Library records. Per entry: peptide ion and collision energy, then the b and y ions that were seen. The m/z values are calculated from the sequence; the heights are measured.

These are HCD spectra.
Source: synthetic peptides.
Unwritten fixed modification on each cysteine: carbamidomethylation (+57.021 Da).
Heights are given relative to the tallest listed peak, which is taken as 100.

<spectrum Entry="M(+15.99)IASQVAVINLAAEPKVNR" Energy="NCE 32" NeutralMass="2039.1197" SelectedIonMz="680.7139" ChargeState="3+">
<peak_mz>1394.811 1323.774 1224.706 1111.622 997.579 890.507 884.495 854.989 816.428 813.458 747.444 742.421 717.360 697.909 662.391 646.323 613.378 612.857 556.315 547.254 419.196 332.164 289.162 261.127 175.119</peak_mz>
<intensity>19 25 50 78 29 22 86 18 10 59 16 20 8 35 16 8 100 24 32 7 7 53 7 59 25</intensity>
<ann>"y13" "y12" "y11" "y10" "y9" "y17^2" "y8" "y16^2" "b8" "y7" "y14^2" "y6" "b7" "y13^2" "y12^2" "b6" "y5" "y11^2" "y10^2" "b5" "b4" "b3" "y2" "b2" "y1"</ann>
</spectrum>

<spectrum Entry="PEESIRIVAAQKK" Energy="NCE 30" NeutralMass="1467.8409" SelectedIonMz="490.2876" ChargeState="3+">
<peak_mz>1194.648 1066.589 995.552 924.515 825.446 686.401 661.875 621.880 597.828 557.359 545.341 533.798 513.843 498.280 474.303 462.761 413.227 356.685 356.145 275.208 227.103 147.113</peak_mz>
<intensity>8 6 3 4 3 100 5 83 6 17 6 6 4 11 2 8 7 7 6 11 26 38</intensity>
<ann>"b11" "b10" "b9" "b8" "b7" "y12^2" "b12^2" "y11^2" "b11^2" "y10^2" "y5" "b10^2" "y9^2" "b9^2" "y4" "b8^2" "b7^2" "b6^2" "b3" "y2" "b2" "y1"</ann>
</spectrum>

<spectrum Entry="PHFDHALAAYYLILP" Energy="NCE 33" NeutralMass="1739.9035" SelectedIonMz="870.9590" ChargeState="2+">
<peak_mz>1512.763 1399.679 1286.595 1123.532 960.469 889.432 818.394 756.885 705.310 700.343 643.801 634.273 562.270 497.214 480.738 445.219 409.701 235.119 229.155 116.071</peak_mz>
<intensity>6 20 24 32 26 9 7 3 5 38 100 3 98 3 57 13 4 5 19 16</intensity>
<ann>"b13" "b12" "b11" "b10" "b9" "b8" "b7" "b13^2" "b6" "b12^2" "b11^2" "b5" "b10^2" "b4" "b9^2" "b8^2" "b7^2" "b2" "y2" "y1"</ann>
</spectrum>

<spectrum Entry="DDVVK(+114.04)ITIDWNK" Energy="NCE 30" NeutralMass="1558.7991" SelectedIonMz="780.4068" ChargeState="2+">
<peak_mz>1230.684 1131.616 889.478 784.420 776.394 675.346 671.336 665.380 615.846 566.311 562.262 447.235 429.198 330.130 261.156 231.061 147.113</peak_mz>
<intensity>20 76 100 16 80 23 15 8 19 26 34 25 21 72 23 13 16</intensity>
<ann>"y9" "y8" "y7" "b6" "y6" "y5" "b5" "y10^2" "y9^2" "y8^2" "y4" "y3" "b4" "b3" "y2" "b2" "y1"</ann>
</spectrum>

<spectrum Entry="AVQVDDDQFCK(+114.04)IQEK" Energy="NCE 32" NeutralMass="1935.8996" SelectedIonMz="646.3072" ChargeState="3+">
<peak_mz>1539.674 1194.594 1066.535 919.467 819.875 770.341 759.436 533.771 517.298 460.237 404.214 299.171 276.155 171.113 147.113</peak_mz>
<intensity>15 14 87 100 9 25 46 18 74 10 64 52 51 71 53</intensity>
<ann>"y11" "y8" "y7" "y6" "y12^2" "y11^2" "y5" "y7^2" "y4" "y6^2" "y3" "b3" "y2" "b2" "y1"</ann>
</spectrum>

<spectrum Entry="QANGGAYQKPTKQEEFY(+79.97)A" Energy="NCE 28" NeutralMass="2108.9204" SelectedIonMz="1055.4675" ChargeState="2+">
<peak_mz>1611.709 1320.587 1244.638 1192.492 1010.944 994.392 955.920 918.443 898.898 889.429 866.297 806.358 790.348 738.238 662.289 609.196 499.226 480.153 333.085 314.146 200.103</peak_mz>
<intensity>10 26 9 95 23 15 16 9 54 12 12 8 15 15 14 20 10 100 18 7 18</intensity>
<ann>"y12" "y10" "b12" "y9" "b17^2" "y7" "y16^2" "b9" "y15^2" "b16^2" "y6" "y12^2" "b8" "y5" "b7" "y4" "b6" "y3" "y2" "b3" "b2"</ann>
</spectrum>

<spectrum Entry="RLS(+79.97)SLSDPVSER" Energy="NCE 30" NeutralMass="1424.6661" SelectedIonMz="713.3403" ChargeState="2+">
<peak_mz>1251.562 1156.488 1035.487 989.490 902.458 839.366 789.374 702.342 637.307 587.315 524.223 437.191 391.194 270.192 175.119</peak_mz>
<intensity>2 3 2 12 3 38 5 2 3 100 1 2 2 8 9</intensity>
<ann>"b11" "y10" "b9" "y9" "y8" "b7" "y7" "y6" "b5" "y5" "b4" "b3" "y3" "b2" "y1"</ann>
</spectrum>

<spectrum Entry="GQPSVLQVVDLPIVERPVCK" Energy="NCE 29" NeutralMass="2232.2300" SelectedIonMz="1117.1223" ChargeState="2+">
<peak_mz>1765.004 1651.920 1523.861 1424.793 1325.725 1210.698 1097.614 1024.582 1023.547 908.520 887.477 883.006 809.452 710.383 659.366 582.325 503.265 469.241 307.143 186.087</peak_mz>
<intensity>9 11 32 61 49 62 100 66 8 8 10 10 28 11 9 23 7 12 7 10</intensity>
<ann>"y15" "y14" "y13" "y12" "y11" "y10" "y9" "y18^2" "b10" "b9" "y7" "y15^2" "b8" "b7" "y5" "b6" "y4" "b5" "y2" "b2"</ann>
</spectrum>

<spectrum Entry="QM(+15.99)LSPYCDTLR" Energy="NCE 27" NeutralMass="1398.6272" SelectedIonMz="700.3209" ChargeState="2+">
<peak_mz>1124.541 1011.456 924.424 827.372 664.308 506.232 504.278 476.217 462.716 389.251 389.185 276.101 175.119</peak_mz>
<intensity>31 36 100 5 8 10 5 5 26 7 2 13 5</intensity>
<ann>"y9" "y8" "y7" "y6" "y5" "y8^2" "y4" "b4" "y7^2" "y3" "b3" "b2" "y1"</ann>
</spectrum>

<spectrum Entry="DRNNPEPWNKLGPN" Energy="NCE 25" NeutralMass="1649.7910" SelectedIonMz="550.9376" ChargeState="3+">
<peak_mz>925.489 828.436 726.317 711.350 682.839 642.357 576.296 528.314 505.228 500.221 463.248 412.188 400.219 386.178 363.662 299.141 287.135 250.614 230.114 133.061</peak_mz>
<intensity>61 7 52 3 2 16 2 3 2 66 100 5 2 1 25 12 2 2 3 2</intensity>
<ann>"y8" "y7" "b6" "b12^2" "b11^2" "y6" "y10^2" "y5" "b8^2" "b4" "y8^2" "b7^2" "y4" "b3" "b6^2" "b5^2" "y3" "b4^2" "y2" "y1"</ann>
</spectrum>